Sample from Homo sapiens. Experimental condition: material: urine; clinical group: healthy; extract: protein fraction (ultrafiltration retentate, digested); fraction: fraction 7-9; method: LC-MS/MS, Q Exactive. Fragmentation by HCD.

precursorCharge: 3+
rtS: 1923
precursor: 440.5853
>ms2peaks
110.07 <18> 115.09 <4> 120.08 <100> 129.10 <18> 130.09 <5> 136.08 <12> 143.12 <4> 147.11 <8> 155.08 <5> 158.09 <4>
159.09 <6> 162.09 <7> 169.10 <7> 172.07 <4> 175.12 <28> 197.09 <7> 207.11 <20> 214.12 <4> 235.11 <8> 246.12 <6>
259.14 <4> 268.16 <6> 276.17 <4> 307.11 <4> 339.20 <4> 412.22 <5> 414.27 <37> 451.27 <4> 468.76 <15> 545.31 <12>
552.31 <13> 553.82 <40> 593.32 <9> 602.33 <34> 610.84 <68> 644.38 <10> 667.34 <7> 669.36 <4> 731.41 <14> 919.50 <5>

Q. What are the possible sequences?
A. VNGLLRDYLTR
Confidence: 99%

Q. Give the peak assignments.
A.
* 610.84 = y10²⁺
* 553.82 = y9²⁺
* 602.33 = y10-NH3²⁺
* 175.12 = y1
* 468.76 = y7²⁺
* 552.31 = y4
* 136.08 = imm Y
* 545.31 = y9-NH3²⁺
* 667.34 = y5
* 197.09 = b2-NH3
* 412.22 = y6²⁺
* 919.50 = y7-NH3
* 214.12 = b2
* 158.09 = y1-NH3
* 276.17 = y2
* 172.07 = int(NG)
* 259.14 = y2-NH3

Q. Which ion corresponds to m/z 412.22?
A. It is y6²⁺ at m/z 412.22: the last 6 residues (RDYLTR), charge 2+.

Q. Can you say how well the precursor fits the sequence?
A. m/z calculated: 440.5859. Resulting error: -1.3 ppm.

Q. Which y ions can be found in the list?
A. y1, y2, y4, y5, y6, y7, y9 and y10.